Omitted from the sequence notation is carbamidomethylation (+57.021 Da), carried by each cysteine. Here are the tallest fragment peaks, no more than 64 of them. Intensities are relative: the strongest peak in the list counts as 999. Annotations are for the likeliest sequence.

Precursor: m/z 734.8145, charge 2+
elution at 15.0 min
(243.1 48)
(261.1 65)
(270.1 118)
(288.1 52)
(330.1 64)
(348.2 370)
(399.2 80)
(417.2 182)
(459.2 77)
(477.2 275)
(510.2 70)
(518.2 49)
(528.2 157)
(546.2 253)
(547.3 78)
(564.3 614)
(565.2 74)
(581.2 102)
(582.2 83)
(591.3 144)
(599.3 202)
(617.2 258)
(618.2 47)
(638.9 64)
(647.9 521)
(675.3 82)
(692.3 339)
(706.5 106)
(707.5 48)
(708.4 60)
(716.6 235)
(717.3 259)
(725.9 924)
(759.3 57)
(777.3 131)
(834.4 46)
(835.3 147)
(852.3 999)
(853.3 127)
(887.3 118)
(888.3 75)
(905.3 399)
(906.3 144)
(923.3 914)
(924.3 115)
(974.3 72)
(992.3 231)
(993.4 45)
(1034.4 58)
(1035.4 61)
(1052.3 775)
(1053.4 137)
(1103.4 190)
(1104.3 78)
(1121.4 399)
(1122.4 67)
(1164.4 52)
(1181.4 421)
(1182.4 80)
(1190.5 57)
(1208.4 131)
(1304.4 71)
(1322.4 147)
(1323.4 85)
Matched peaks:
261.1  y2
348.2  y3
477.2  y4
564.3  y5
692.3  y6
852.3  y7
923.3  y8
1052.3  y9
1181.4  y10
591.3  y10^2
647.9  y11^2
288.1  b3
417.2  b4
546.2  b5
617.2  b6
777.3  b7
905.3  b8
992.3  b9
1121.4  b10
1208.4  b11
1322.4  b12
243.1  y2-H2O
330.1  y3-H2O
459.2  y4-H2O
675.3  y6-NH3
834.4  y7-H2O
835.3  y7-NH3
1034.4  y9-H2O
1035.4  y9-NH3
1164.4  y10-NH3
638.9  y11-H2O^2
270.1  b3-H2O
399.2  b4-H2O
528.2  b5-H2O
599.3  b6-H2O
759.3  b7-H2O
887.3  b8-H2O
974.3  b9-H2O
1103.4  b10-H2O
1190.5  b11-H2O
1304.4  b12-H2O
518.2  a5
725.9  precursor-H2O^2
565.2  y5 isotope
618.2  b6 isotope
853.3  y7 isotope
924.3  y8 isotope
993.4  b9 isotope
1053.4  y9 isotope
1122.4  b10 isotope
1182.4  y10 isotope
1323.4  b12 isotope
Candidate: SSIEEACQSESNK (prob. 99%)
Matched intensity: 89%
Bond coverage: 11 of 12
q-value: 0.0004
Cleavage: one end was not made by the enzyme
Residues the ladder does not order: none

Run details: Recorded for this sample: run type: standard; material: synthetic tryptic peptide pool. Spectra were recorded on Orbitrap Fusion ETD using CID fragmentation. Fragment m/z values are accurate only to about 0.5. Material: synthetic peptides.